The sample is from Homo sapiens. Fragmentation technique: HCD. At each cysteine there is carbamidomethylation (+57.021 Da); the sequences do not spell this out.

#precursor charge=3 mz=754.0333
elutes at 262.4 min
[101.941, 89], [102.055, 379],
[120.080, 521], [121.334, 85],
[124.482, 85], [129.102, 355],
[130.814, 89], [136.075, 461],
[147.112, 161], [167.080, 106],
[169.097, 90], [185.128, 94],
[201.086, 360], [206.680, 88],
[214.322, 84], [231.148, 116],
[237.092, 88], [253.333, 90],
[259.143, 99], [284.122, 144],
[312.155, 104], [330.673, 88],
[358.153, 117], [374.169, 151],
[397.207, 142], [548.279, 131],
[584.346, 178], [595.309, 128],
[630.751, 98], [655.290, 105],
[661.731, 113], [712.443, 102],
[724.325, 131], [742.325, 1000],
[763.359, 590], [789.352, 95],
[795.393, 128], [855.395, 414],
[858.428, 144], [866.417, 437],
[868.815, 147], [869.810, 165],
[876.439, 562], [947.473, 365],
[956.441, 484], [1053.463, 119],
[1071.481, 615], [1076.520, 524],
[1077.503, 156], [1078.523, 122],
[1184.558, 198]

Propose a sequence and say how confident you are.
KTAFDEAIAELDTLSEESYK
Confidence: confident
Other contenders: n/a

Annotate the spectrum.
102.06 [immonium E], 120.08 [immonium F], 129.10 [y1-H2O], 136.08 [immonium Y], 147.11 [y1], 185.13 [internal AI], 201.09 [internal EA], 397.21 [y3], 595.31 [b11++], 655.29 [y5], 742.33 [y6], 763.36 [b7], 855.40 [y7], 858.43 [b8-H2O], 876.44 [b8], 947.47 [b9], 956.44 [y8], 1053.46 [y9-H2O], 1071.48 [y9], 1076.52 [b10], 1184.56 [y10]